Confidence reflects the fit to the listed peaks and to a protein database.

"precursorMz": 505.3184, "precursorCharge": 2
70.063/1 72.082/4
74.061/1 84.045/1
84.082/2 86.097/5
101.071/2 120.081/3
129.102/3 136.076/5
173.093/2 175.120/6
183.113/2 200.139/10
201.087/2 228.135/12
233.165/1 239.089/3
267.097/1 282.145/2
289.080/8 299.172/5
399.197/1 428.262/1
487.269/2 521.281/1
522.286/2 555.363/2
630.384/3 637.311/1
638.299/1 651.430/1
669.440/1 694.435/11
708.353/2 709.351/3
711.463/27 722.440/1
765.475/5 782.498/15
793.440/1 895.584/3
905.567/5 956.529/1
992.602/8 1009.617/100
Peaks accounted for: 175.120 = y1 +R, 711.463 = y6, 782.498 = y7 +A, 895.584 = y8 +L, 228.135 = b2 +NL, 299.172 = b3 +A, 722.440 = b7, 694.435 = y6-NH3, 765.475 = y7-NH3, 282.145 = b3-NH3, 200.139 = a2, 72.082 = imm. V, 86.097 = imm. L/I
Best candidate: NLAPVARLR
Certainty: 99%
Close rivals: nothing close
PTMs: none
Monoisotopic mass: 1008.6192 Da
Cleavages seen: 5 of 8
From protein: Rap guanine nucleotide exchange factor 2 (RAPGEF2, Q9Y4G8)
Position in protein: 815-823
Protein's organism: Homo sapiens
Residues whose order the peaks leave open: P4-R7

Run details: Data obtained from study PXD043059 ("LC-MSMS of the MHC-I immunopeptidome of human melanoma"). The analysed material came from Homo sapiens. The sample: extract: MHC class I immunoprecipitated peptides. These peptides were analyzed without prior protease digestion. Mass spectrometer used: orbitrap.